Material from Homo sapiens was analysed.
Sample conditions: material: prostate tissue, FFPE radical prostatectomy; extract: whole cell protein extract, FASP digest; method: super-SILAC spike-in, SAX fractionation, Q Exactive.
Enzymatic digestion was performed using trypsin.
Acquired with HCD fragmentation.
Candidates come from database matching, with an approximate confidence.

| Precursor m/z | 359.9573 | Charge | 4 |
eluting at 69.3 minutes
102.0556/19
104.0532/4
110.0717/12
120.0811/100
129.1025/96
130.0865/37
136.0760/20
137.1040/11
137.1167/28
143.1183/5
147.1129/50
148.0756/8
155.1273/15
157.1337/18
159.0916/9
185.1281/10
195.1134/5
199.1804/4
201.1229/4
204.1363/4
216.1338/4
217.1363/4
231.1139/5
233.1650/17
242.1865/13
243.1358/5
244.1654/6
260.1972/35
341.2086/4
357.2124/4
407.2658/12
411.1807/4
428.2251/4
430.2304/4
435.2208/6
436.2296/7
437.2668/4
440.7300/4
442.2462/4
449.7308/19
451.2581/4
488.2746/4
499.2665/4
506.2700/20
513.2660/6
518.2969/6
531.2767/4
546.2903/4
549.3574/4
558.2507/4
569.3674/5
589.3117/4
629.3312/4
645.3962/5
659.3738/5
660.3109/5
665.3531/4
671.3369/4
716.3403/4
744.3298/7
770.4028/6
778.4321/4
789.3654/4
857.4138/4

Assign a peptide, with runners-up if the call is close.
#1 LKDSSKLEEFIK: 99%

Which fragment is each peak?
147.11 y1
260.20 y2
407.27 y3
204.14 y3^2
665.35 y5
778.43 y6
242.19 b2
357.21 b3
531.28 b5
659.37 b6
451.26 b8^2
589.31 b10^2
129.10 y1-18
130.09 y1-17
518.30 y4-18
488.27 y8-18^2
513.27 b5-18
442.25 b8-18^2
216.13 internal SK
243.14 internal LE
102.06 immonium E
120.08 immonium F

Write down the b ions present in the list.
b2, b3, b5, b6, b8 and b10.